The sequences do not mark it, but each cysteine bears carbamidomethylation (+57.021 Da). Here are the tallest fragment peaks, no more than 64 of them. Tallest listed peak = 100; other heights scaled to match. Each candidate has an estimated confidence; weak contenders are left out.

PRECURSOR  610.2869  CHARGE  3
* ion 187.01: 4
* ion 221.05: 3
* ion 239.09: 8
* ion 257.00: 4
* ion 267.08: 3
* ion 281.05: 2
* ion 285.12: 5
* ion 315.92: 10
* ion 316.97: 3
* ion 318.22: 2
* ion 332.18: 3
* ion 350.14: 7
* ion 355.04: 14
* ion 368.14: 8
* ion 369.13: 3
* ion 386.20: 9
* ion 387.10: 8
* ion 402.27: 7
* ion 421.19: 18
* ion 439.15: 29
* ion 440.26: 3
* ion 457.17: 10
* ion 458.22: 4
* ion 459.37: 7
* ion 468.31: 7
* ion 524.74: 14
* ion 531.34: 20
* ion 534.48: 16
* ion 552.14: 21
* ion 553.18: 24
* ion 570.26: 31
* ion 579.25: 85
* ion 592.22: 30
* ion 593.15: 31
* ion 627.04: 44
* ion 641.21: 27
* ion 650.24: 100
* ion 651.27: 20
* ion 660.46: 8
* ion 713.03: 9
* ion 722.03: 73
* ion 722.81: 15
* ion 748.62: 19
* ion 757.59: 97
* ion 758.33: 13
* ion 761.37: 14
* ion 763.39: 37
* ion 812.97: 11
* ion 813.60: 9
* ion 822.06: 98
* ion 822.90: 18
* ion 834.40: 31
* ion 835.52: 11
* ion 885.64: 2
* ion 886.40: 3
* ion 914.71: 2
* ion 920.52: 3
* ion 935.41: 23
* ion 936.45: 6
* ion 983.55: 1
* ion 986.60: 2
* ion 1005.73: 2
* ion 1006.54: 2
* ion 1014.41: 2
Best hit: DAEAW[Trp->Kynurenin]FTSRTEELNR
How sure: 0.90
Competing matches: none found
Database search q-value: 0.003 | Source protein: Keratin, type I cytoskeletal 19 (KRT19, P08727) | Protein's organism: Homo sapiens | Measured neutral mass: 1827.839 Da | Stretches of unproven order: D1-A2, T7-S8, L13-R15
Labelled peaks: 402.27 -> y3, 531.34 -> y4, 660.46 -> y5, 761.37 -> y6, 459.37 -> y7++, 553.18 -> y9++, 627.04 -> y10++, 722.03 -> y11++, 757.59 -> y12++, 822.06 -> y13++, 187.01 -> b2, 315.92 -> b3, 457.17 -> b8++, 650.24 -> b11++, 713.03 -> y11-H2O++, 812.97 -> y13-H2O++

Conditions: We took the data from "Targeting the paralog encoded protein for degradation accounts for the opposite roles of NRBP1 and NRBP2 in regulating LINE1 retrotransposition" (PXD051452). In terms of species, the sample is from Homo sapiens. Sample conditions: strain: MCF-7; material: cells; extract: immunoprecipitate, in-gel trypsin digest. The proteins were cleaved with trypsin. Expect fragment mass errors of up to 0.5 m/z.